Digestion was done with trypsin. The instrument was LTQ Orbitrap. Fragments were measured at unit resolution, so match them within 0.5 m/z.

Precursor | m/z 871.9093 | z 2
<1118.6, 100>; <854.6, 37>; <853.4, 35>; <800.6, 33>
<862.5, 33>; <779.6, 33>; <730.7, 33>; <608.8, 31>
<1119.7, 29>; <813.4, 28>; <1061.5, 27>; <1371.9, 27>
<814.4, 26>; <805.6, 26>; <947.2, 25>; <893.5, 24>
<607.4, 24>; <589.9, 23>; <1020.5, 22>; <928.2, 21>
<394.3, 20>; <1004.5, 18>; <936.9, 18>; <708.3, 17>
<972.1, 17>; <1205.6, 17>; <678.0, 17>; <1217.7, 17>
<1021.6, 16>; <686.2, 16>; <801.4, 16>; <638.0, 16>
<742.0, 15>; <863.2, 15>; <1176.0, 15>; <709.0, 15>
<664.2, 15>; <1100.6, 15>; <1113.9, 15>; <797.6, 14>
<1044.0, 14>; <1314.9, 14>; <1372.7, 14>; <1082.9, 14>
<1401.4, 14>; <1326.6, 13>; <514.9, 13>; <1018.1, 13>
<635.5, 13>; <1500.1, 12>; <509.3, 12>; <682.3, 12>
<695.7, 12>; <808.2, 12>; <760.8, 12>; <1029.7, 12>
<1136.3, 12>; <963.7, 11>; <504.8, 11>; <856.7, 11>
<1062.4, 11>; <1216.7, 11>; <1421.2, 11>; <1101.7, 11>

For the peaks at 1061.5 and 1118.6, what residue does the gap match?
Measured gap 57.1 versus residue mass 57.0: a match to glycine (G).

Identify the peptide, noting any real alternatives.
1. GQGEGPVGPASQAS[+79.9663]PVPK (confidence 98%)

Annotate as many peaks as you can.
* 1118.6 = y11
* 862.5 = precursor-H2O²⁺
* 779.6 = y16²⁺ or b9
* 730.7 = y16-H3PO4²⁺
* 608.8 = y13-H3PO4²⁺ or y12²⁺
* 1061.5 = y10
* 1371.9 = y14
* 893.5 = y8
* 607.4 = y5 or b7-H2O
* 1205.6 = b14-H3PO4
* 1217.7 = y12
* 1100.6 = y11-H2O
* 1372.7 = y14 iso1
* 509.3 = b6-NH3
* 682.3 = b8
* 963.7 = y10-H3PO4
* 1062.4 = y10 iso1
* 1101.7 = y11-H2O iso1